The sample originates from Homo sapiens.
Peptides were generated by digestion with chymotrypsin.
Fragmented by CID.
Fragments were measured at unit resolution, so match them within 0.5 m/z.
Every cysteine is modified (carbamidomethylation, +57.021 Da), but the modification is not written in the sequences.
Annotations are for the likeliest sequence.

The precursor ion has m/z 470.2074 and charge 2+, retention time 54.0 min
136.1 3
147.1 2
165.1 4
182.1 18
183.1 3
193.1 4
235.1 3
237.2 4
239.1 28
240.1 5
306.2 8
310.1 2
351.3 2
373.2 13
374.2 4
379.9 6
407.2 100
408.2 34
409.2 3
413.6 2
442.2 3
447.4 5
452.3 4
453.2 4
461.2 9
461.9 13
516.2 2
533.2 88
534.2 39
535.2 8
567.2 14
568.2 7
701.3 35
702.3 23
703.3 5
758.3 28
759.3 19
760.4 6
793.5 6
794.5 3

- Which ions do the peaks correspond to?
  y(1): 182.1
y(2): 239.1
y(3): 310.1
y(4): 407.2
y(5): 567.2
b(3): 373.2
b(4): 533.2
b(6): 701.3
b(7): 758.3
y(1)-NH3: 165.1
p-H2O^2: 461.2
imm. Y: 136.1
b(3) M+1: 374.2
y(4) M+1: 408.2
b(4) M+1: 534.2

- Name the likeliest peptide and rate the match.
  LCVCPAGY (high)